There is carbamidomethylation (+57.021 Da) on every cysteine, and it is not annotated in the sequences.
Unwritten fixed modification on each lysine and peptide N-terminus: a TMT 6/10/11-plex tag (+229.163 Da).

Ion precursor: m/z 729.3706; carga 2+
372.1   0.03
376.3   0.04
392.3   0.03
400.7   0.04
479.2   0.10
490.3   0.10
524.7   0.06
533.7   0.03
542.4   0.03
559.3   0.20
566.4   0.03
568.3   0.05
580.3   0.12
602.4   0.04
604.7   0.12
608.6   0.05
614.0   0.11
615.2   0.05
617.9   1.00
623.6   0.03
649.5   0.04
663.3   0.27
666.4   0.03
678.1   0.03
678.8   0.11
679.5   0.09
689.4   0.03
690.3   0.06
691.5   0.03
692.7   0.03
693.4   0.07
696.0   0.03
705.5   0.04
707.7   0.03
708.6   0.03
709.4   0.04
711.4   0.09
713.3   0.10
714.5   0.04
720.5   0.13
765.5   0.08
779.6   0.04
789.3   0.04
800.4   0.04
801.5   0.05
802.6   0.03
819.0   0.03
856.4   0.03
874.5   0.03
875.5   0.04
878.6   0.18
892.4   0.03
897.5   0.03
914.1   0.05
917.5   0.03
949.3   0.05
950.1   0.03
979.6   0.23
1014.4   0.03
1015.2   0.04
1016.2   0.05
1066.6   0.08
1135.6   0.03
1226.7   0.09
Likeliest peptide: VCLYLTSCVN 0.99
Mods: only the fixed ones | Monoisotopic mass: 1456.7257 Da | Precursor mass error: +0.6 ppm | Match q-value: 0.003 | Protein: 26S proteasome non-ATPase regulatory subunit 2 (PSMD2, Q13200) | Location: 229-238 | Protein's organism: Homo sapiens | Termini: one end was not made by the enzyme | Residues whose order the peaks leave open: V1-L3, V9-N10
Fragment annotation:
372.1   0.03 unassigned
376.3   0.04 unassigned
392.3   0.03 y3+
400.7   0.04 unassigned
479.2   0.10 y4+
490.3   0.10 unassigned
524.7   0.06 unassigned
533.7   0.03 unassigned
542.4   0.03 unassigned
559.3   0.20 unassigned
566.4   0.03 unassigned
568.3   0.05 unassigned
580.3   0.12 y5+
602.4   0.04 b3+
604.7   0.12 unassigned
608.6   0.05 unassigned
614.0   0.11 unassigned
615.2   0.05 unassigned
617.9   1.00 unassigned
623.6   0.03 unassigned
649.5   0.04 unassigned
663.3   0.27 unassigned
666.4   0.03 unassigned
678.1   0.03 unassigned
678.8   0.11 unassigned
679.5   0.09 unassigned
689.4   0.03 unassigned
690.3   0.06 unassigned
691.5   0.03 unassigned
692.7   0.03 unassigned
693.4   0.07 y6+
696.0   0.03 unassigned
705.5   0.04 unassigned
707.7   0.03 unassigned
708.6   0.03 unassigned
709.4   0.04 unassigned
711.4   0.09 unassigned
713.3   0.10 unassigned
714.5   0.04 unassigned
720.5   0.13 precursor-H2O++
765.5   0.08 b4+
779.6   0.04 unassigned
789.3   0.04 unassigned
800.4   0.04 unassigned
801.5   0.05 unassigned
802.6   0.03 unassigned
819.0   0.03 unassigned
856.4   0.03 y7+
874.5   0.03 unassigned
875.5   0.04 unassigned
878.6   0.18 b5+
892.4   0.03 unassigned
897.5   0.03 unassigned
914.1   0.05 unassigned
917.5   0.03 unassigned
949.3   0.05 unassigned
950.1   0.03 unassigned
979.6   0.23 b6+
1014.4   0.03 unassigned
1015.2   0.04 unassigned
1016.2   0.05 unassigned
1066.6   0.08 b7+
1135.6   0.03 unassigned
1226.7   0.09 b8+

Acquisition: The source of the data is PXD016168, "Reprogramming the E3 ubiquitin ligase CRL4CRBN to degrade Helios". The sample material stems from Homo sapiens. Sample conditions: run type: fraction series; strain: Jurkat; material: cells; health: T-cell acute lymphoblastic leukemia cell line; time: 4 hours; tmt channels: vehicle (DMSO) x3, ALV1 1 µM, ALV2 1 µM; fraction: 10. The protease used was trypsin. Instrument: Orbitrap Fusion Lumos; fragmentation: CID. The fragment scans are low resolution (about ±0.5 m/z).